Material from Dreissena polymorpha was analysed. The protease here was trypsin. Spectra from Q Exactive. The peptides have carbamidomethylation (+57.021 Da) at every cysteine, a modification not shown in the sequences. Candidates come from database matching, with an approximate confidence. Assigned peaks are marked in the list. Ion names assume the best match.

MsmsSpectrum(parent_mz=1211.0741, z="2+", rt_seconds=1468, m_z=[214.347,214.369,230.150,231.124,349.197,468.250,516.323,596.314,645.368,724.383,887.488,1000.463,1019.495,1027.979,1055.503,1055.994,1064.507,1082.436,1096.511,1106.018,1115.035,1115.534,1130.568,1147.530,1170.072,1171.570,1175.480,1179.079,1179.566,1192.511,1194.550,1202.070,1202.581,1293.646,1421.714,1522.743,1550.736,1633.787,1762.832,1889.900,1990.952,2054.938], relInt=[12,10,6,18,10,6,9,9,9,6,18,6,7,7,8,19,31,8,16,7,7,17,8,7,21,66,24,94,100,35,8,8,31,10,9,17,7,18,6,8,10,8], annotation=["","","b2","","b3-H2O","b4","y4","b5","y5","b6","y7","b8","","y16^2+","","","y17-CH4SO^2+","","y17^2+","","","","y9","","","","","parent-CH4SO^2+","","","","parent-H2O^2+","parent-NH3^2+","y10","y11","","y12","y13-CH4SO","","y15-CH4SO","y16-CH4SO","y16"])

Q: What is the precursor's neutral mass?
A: 2420.134 Da, the result of (m/z minus 1.00728) times 2.

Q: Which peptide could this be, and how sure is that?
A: TKHTQQM[Oxidation]EQYNEELENVRK, 0.99

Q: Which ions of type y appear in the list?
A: y4, y5, y7, y9, y10, y11, y12, y16 and y17.

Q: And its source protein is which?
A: Myosin motor domain-containing protein (DPMN_026642, A0A9D4RDQ0), residues 1092 to 1110; the same sequence is also encoded elsewhere (other genes: 1).

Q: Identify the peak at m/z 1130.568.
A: That's y9 at m/z 1130.568, in other words the last 9 residues (NEELENVRK), charge 1+.